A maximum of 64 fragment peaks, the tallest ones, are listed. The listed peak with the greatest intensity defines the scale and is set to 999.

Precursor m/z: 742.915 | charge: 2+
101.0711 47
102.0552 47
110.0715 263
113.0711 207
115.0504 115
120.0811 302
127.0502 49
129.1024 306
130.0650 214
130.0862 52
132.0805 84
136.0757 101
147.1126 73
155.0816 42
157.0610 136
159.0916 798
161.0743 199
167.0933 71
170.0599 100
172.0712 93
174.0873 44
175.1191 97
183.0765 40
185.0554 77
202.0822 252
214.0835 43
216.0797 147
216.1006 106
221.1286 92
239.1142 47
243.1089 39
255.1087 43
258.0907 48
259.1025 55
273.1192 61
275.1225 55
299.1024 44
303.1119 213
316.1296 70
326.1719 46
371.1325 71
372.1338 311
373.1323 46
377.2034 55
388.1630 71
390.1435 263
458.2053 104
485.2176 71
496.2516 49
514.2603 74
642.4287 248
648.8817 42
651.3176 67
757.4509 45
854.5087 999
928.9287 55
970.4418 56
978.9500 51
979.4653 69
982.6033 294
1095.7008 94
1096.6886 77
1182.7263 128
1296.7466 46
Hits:
1. (+57.02)-MNSIKPDLIQLR	very likely, 85%
Modifications: carbamidomethylation on the N-terminus | Elemental formula: C64H113N19O19S | Calculated monoisotopic mass: 1483.8181 Da | Bond coverage: 8 of 11 | Residues the ladder does not order: L8-L11
Peak identities: Q immonium (101.0711) | a1 (161.0743) | y1 (175.1191) | b2 (303.1119) | int(PDL) (326.1719) | b3-H2O (372.1338) | b3 (390.1435) | b4-H2O (485.2176) | y5 (642.4287) | y11++ (648.8817) | y6 (757.4509) | y7 (854.5087) | y8 (982.6033) | y9 (1095.7008) | y10 (1182.7263) | y11 (1296.7466)

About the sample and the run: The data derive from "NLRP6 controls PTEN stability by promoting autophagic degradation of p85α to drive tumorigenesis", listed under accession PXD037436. The sample comes from Homo sapiens. Sample conditions: treatment: Flag-p85α plasmid transfection; extract: anti-Flag immunoprecipitation, SDS-PAGE in-gel digest. Protease for the digest: trypsin. How were the spectra acquired? On Q Exactive, using HCD.